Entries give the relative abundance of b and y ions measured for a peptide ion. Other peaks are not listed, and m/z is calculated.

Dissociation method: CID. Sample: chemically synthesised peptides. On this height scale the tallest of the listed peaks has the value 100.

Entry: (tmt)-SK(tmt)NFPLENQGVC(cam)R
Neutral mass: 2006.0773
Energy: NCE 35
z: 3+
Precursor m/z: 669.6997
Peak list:
    317.2022,6 [b1]
    335.1496,6 [y2]
    337.7337,11 [b2^2]
    394.7552,63 [b3^2]
    434.2180,4 [y3]
    468.2894,100 [b4^2]
    488.2375,4 [y8^2]
    491.2395,22 [y4]
    516.8157,26 [b5^2]
    536.7639,17 [y9^2]
    573.3578,57 [b6^2]
    610.2980,4 [y10^2]
    619.2980,15 [y5]
    637.8791,80 [b7^2]
    674.4601,4 [b2]
    694.9006,46 [b8^2]
    733.3410,65 [y6]
    758.9298,44 [b9^2]
    787.4406,78 [b10^2]
    788.5031,28 [b3]
    836.9748,52 [b11^2]
    845.9485,22 [y12^2]
    862.3836,46 [y7]
    916.9901,44 [b12^2]
    935.5715,22 [b4]
    975.4677,19 [y8]
    1072.5204,98 [y9]
    1145.7083,2 [b6]
    1219.5889,9 [y10]
    1274.7509,4 [b7]
    1333.6317,6 [y11]

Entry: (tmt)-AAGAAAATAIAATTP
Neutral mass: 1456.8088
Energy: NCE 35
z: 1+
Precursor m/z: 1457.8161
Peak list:
    500.3030,4 [b4]
    571.3401,9 [b5]
    642.3773,11 [b6]
    713.4144,17 [b7]
    814.4620,19 [b8]
    885.4991,26 [b9]
    998.5832,72 [b10]
    1069.6204,70 [b11]
    1140.6575,100 [b12]
    1241.7051,42 [b13]
    1342.7528,23 [b14]

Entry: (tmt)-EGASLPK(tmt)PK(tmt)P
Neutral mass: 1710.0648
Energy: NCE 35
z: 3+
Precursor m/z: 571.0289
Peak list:
    359.2128,13 [b1]
    416.2343,8 [b2]
    464.3232,4 [y4^2]
    473.3285,11 [y2]
    487.2714,15 [b3]
    512.8496,100 [y5^2]
    574.3034,8 [b4]
    612.9077,9 [y7^2]
    619.8791,4 [b8^2]
    648.4262,6 [y8^2]
    676.9370,30 [y9^2]
    687.3875,40 [b5]
    784.4402,4 [b6]
    927.6392,4 [y4]
    1024.6919,9 [y5]
    1141.6981,2 [b7]

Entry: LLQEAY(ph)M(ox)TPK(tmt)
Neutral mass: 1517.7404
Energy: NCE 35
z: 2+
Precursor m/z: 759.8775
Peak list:
    355.2340,6 [b3]
    376.2757,27 [y1]
    473.3285,100 [y2]
    482.7242,2 [y5^2]
    484.2766,8 [b4]
    518.2428,3 [y6^2]
    555.3137,13 [b5]
    574.3762,32 [y3]
    582.7641,3 [y7^2]
    646.7934,27 [y8^2]
    703.3354,15 [y9^2]
    721.4116,30 [y4]
    798.3433,13 [b6]
    945.3787,15 [b7]
    964.4412,40 [y5]
    1035.4784,33 [y6]
    1046.4264,36 [b8]
    1143.4792,7 [b9]
    1164.5210,5 [y7]

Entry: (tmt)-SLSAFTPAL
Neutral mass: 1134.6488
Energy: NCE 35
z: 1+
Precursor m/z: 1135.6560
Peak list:
    430.2863,4 [b2]
    517.3184,9 [b3]
    588.3555,19 [b4]
    735.4238,45 [b5]
    836.4716,100 [b6]
    933.5243,1 [b7]
    1004.5614,16 [b8]

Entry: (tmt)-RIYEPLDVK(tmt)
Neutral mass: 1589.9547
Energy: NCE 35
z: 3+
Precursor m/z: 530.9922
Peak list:
    250.1813,1 [b2^2]
    331.7130,4 [b3^2]
    376.2757,12 [y1]
    396.2343,33 [b4^2]
    400.7576,3 [y5^2]
    444.7607,11 [b5^2]
    475.3441,45 [y2]
    501.3027,8 [b6^2]
    558.8162,100 [b7^2]
    590.3711,18 [y3]
    608.3504,4 [b8^2]
    662.4187,1 [b3]
    703.4551,3 [y4]
    791.4613,5 [b4]
    800.5079,18 [y5]
    1116.6251,2 [b7]

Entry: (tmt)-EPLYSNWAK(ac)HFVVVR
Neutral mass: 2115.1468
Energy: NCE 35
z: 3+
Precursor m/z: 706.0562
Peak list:
    274.1874,7 [y2]
    359.2128,24 [b1]
    373.2558,19 [y3]
    378.7294,17 [y6^2]
    456.2656,7 [b2]
    463.7822,14 [y7^2]
    472.3242,38 [y4]
    499.3007,15 [y8^2]
    569.3496,31 [b3]
    592.3404,31 [y9^2]
    619.3926,76 [y5]
    649.3618,27 [y10^2]
    680.8586,15 [b9^2]
    692.8779,37 [y11^2]
    732.4130,27 [b4]
    749.3880,45 [b10^2]
    756.4515,100 [y6]
    774.4095,43 [y12^2]
    819.4450,15 [b5]
    822.9222,12 [b11^2]
    830.9515,5 [y13^2]
    872.4564,50 [b12^2]
    879.4779,32 [y14^2]
    921.9907,7 [b13^2]
    926.5571,39 [y7]
    933.4879,50 [b6]
    971.5248,23 [b14^2]
    997.5942,33 [y8]
    1119.5673,8 [b7]
    1183.6735,8 [y9]
    1190.6044,18 [b8]
    1297.7164,2 [y10]
    1360.7098,10 [b9]

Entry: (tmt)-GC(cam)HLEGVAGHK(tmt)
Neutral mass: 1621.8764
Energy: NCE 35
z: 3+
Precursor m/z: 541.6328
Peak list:
    257.1710,30 [y2^2]
    285.6817,11 [y3^2]
    287.1917,1 [b1]
    292.6443,16 [b3^2]
    321.2003,24 [y4^2]
    349.1863,20 [b4^2]
    370.7345,2 [y5^2]
    376.2757,52 [y1]
    399.2452,32 [y6^2]
    413.7076,46 [b5^2]
    442.2183,100 [b6^2]
    447.2223,5 [b2]
    463.7665,26 [y7^2]
    491.7525,78 [b7^2]
    513.3347,42 [y2]
    520.3085,15 [y8^2]
    527.2711,62 [b8^2]
    555.7818,23 [b9^2]
    570.3561,79 [y3]
    584.2812,29 [b3]
    588.8380,2 [y9^2]
    624.3113,18 [b10^2]
    641.3932,61 [y4]
    668.8533,7 [y10^2]
    697.3653,15 [b4]
    740.4617,4 [y5]
    797.4831,17 [y6]
    826.4079,13 [b5]
    883.4294,4 [b6]
    926.5257,6 [y7]
    982.4977,10 [b7]
    1053.5349,8 [b8]
    1110.5564,11 [b9]

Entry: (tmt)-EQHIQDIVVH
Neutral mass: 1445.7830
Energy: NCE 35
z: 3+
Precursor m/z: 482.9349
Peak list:
    156.0768,21 [y1]
    255.1452,6 [y2]
    312.6688,29 [b3^2]
    354.2136,4 [y3]
    355.6952,7 [y6^2]
    359.2128,14 [b1]
    369.2108,15 [b4^2]
    412.2372,11 [y7^2]
    433.2401,17 [b5^2]
    467.2976,20 [y4]
    487.2714,5 [b2]
    490.7536,39 [b6^2]
    544.7960,7 [y9^2]
    547.2956,77 [b7^2]
    582.3246,20 [y5]
    596.8298,100 [b8^2]
    624.3303,34 [b3]
    646.3640,26 [b9^2]
    710.3832,16 [y6]
    737.4144,4 [b4]
    823.4672,5 [y7]